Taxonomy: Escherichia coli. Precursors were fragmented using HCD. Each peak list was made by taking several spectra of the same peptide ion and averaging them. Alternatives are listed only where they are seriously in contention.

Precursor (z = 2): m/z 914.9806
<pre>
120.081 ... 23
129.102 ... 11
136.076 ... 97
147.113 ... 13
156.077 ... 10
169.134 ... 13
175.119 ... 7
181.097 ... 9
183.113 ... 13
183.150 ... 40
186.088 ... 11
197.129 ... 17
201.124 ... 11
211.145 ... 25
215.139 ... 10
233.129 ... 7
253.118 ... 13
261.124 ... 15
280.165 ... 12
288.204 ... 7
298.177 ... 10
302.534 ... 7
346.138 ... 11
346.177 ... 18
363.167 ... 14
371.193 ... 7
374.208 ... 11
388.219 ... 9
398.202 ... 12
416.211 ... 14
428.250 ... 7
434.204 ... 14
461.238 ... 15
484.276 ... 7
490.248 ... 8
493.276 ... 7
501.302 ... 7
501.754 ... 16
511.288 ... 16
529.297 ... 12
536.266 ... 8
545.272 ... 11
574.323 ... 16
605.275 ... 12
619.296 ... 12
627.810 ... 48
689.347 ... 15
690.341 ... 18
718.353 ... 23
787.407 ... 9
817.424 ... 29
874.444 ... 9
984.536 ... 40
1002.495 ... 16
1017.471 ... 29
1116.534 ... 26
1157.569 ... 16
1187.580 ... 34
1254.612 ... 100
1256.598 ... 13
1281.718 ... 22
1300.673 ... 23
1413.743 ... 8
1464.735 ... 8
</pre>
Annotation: [(129.102, "y1-H2O"), (147.113, "y1"), (388.219, "a5"), (398.202, "b5-H2O"), (416.211, "b5"), (490.248, "y4"), (501.302, "a6"), (511.288, "b6-H2O"), (529.297, "b6"), (619.296, "y5"), (690.341, "y6"), (1017.471, "y9"), (1116.534, "y10"), (1187.580, "y11"), (1300.673, "y12"), (1413.743, "y13")]
Assignment: TSGGLLLAVTPEAEDEVK (0.99)
Monoisotopic mass: 1827.9466 Da
Bond coverage: 9 of 17